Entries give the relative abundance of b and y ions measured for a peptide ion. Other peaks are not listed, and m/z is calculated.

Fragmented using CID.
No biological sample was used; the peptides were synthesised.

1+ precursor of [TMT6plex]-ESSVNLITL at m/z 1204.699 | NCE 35
359.213   0.020 b1+
446.245   0.030 b2+
533.277   0.080 b3+
632.345   0.140 b4+
746.388   0.470 b5+
859.472   0.870 b6+
972.556   1.000 b7+
1073.604   0.390 b8+

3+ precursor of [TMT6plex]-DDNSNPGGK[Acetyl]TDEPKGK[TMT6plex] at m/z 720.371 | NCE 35
329.726   0.220 y4++
345.197   0.080 b1+
376.276   0.120 y1+
394.247   0.150 y5++
433.297   0.040 y2+
451.761   0.070 y6++
460.224   0.230 b2+
502.285   0.200 y7++
561.392   0.080 y3+
574.267   0.090 b3+
578.775   0.070 b9++
587.337   0.070 y8++
615.848   0.110 y9++
629.299   0.070 b10++
644.359   0.060 y10++
658.445   0.560 y4+
661.299   0.110 b4+
692.885   1.000 y11++
751.334   0.020 b12++
775.342   0.800 b5+
787.488   0.140 y5+
793.423   0.040 y13++
850.444   0.200 y14++
863.908   0.020 b14++
872.395   0.020 b6+
902.514   0.230 y6+
907.958   0.030 y15++
929.416   0.130 b7+
986.438   0.160 b8+
1003.562   0.560 y7+
1156.543   0.110 b9+
1173.668   0.020 y8+
1230.689   0.030 y9+
1257.591   0.030 b10+
1287.711   0.020 y10+
1372.618   0.120 b11+
1384.763   0.020 y11+
1501.660   0.030 b12+

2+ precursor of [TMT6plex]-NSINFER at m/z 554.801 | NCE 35
175.119   0.320 y1+
304.162   0.030 y2+
344.213   0.200 b1+
431.245   0.290 b2+
451.230   0.070 y3+
544.329   0.230 b3+
565.273   0.100 y4+
658.372   0.830 b4+
678.357   0.130 y5+
765.389   0.310 y6+
805.441   0.450 b5+
934.483   1.000 b6+

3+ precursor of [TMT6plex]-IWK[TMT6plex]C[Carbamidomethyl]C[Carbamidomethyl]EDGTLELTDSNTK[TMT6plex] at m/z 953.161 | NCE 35
343.254   0.030 b1+
376.276   0.050 y1+
443.799   0.020 b3++
477.323   0.040 y2+
523.815   0.010 b4++
529.334   0.020 b2+
591.366   0.050 y3+
603.830   0.020 b5++
668.351   0.090 b6++
678.398   0.320 y4+
725.865   1.000 b7++
754.376   0.050 b8++
793.425   0.160 y5+
804.899   0.220 b9++
861.441   0.210 b10++
886.591   0.030 b3+
894.473   0.260 y6+
925.963   0.490 b11++
982.505   0.240 b12++
1007.557   0.170 y7+
1033.029   0.110 b13++
1090.542   0.340 b14++
1134.058   0.040 b15++
1136.600   0.110 y8+
1165.074   0.030 y16++
1191.079   0.060 b16++
1241.603   0.030 b17++
1249.684   0.080 y9+
1258.114   0.100 y17++
1335.695   0.020 b6+
1350.731   0.150 y10+
1407.753   0.200 y11+
1450.722   0.040 b7+
1522.780   0.020 y12+

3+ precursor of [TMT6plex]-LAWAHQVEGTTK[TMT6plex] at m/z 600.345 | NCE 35
343.254   0.020 b1+
376.276   0.080 y1+
382.721   0.010 y5++
404.737   0.220 b5++
414.291   0.040 b2+
468.766   1.000 b6++
477.323   0.130 y2+
496.285   0.030 y7++
518.300   0.290 b7++
564.814   0.030 y8++
578.371   0.090 y3+
582.822   0.470 b8++
611.333   0.090 b9++
635.393   0.330 y4+
661.856   0.040 b10++
671.408   0.210 b4+
712.380   0.020 b11++
728.891   0.020 y11++
764.435   0.370 y5+
808.467   0.170 b5+
863.504   0.240 y6+
936.525   0.010 b6+
991.562   0.030 y7+

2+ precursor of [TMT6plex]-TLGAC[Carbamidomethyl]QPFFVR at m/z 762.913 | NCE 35
274.187   0.016 y2+
331.218   0.365 b1+
421.256   0.079 y3+
444.302   0.365 b2+
477.237   0.016 y7++
501.323   0.254 b3+
568.324   0.032 y4+
572.361   0.333 b4+
665.377   0.413 y5+
732.391   0.349 b5+
793.436   0.159 y6+
860.450   1.000 b6+
953.466   0.333 y7+
957.503   0.016 b7+
1024.503   0.175 y8+
1081.525   0.873 y9+
1104.571   0.270 b8+
1194.609   0.603 y10+
1251.639   0.206 b9+
1350.708   0.365 b10+